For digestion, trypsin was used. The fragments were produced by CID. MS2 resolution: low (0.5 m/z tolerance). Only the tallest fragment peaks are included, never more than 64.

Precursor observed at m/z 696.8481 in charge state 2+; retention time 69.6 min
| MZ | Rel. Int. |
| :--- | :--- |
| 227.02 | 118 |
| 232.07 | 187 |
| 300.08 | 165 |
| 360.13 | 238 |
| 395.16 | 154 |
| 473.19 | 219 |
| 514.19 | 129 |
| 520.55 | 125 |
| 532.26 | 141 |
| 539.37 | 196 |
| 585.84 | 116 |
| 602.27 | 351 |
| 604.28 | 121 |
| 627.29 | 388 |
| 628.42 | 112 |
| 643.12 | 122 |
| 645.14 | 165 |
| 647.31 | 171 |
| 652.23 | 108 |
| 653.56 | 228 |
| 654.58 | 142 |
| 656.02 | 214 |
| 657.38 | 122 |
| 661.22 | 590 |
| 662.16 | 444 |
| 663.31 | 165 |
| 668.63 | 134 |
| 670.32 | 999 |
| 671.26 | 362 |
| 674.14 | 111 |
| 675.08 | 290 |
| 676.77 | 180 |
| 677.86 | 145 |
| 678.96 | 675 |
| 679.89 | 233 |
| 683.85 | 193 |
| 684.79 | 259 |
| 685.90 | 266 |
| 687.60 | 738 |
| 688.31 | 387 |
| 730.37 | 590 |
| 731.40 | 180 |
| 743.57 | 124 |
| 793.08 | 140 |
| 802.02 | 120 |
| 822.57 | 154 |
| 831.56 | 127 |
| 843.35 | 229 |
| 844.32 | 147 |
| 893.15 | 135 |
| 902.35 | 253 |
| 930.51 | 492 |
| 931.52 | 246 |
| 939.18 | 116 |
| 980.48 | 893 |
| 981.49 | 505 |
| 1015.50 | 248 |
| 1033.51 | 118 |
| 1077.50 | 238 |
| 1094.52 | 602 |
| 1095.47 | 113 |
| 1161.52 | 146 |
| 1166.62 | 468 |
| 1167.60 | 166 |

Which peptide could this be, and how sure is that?
EWFSLQELQGR [confident, 99%]

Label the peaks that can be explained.
232.07 = y2; 360.13 = y3; 473.19 = y4; 532.26 = b4-H2O; 539.37 = y9^2+; 602.27 = y5; 687.60 = p-H2O^2+; 730.37 = y6; 731.40 = y6 13C; 843.35 = y7; 844.32 = y7 13C; 902.35 = b7-H2O; 930.51 = y8; 931.52 = y8 13C; 1015.50 = b8-H2O; 1033.51 = b8; 1077.50 = y9; 1161.52 = b9

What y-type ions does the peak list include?
y2, y3, y4, y5, y6, y7, y8 and y9.